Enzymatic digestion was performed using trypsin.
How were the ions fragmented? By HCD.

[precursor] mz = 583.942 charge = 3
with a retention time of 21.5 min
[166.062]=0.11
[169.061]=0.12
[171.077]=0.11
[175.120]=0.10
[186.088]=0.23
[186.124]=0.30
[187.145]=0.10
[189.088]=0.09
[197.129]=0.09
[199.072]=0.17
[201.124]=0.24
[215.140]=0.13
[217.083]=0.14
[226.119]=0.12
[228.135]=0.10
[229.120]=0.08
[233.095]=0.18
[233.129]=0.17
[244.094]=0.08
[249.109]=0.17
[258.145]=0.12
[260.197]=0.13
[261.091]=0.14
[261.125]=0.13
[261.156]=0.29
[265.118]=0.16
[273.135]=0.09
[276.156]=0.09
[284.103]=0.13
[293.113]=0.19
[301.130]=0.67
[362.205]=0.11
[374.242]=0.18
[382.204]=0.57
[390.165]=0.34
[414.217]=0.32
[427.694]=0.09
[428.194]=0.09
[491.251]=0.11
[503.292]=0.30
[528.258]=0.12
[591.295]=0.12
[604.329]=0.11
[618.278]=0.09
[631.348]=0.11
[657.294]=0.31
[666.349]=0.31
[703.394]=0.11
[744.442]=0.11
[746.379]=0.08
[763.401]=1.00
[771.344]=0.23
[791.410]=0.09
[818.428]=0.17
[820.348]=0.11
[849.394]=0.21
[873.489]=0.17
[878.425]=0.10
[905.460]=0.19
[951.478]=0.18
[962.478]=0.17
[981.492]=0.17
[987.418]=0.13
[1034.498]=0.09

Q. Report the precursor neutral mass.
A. Multiplying (m/z − 1.00728) by 3 gives a neutral mass of 1748.804 Da.

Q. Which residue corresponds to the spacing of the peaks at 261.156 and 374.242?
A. The interval measures 113.086 and matches leucine or isoleucine (L/I), residue mass 113.084.

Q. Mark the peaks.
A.
261.156,y_2
374.242,y_3
666.349,y_5
763.401,y_6
382.204,y_6++
878.425,y_7
301.130,b_2
414.217,b_3
528.258,b_4
657.294,b_5
771.344,b_6
987.418,b_8
746.379,y_6-NH3
427.694,b_7-H2O++
273.135,a_2
189.088,int TD-CO
199.072,int TD-H2O
217.083,int TD
228.135,int IN
233.129,int PY-CO
244.094,int NE
261.125,int PY
265.118,int YE-CO
293.113,int YE
390.165,int PYE
428.194,b_7-H2O++ M+1

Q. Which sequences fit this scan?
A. {"YHINENTDPYEINK": "99%"}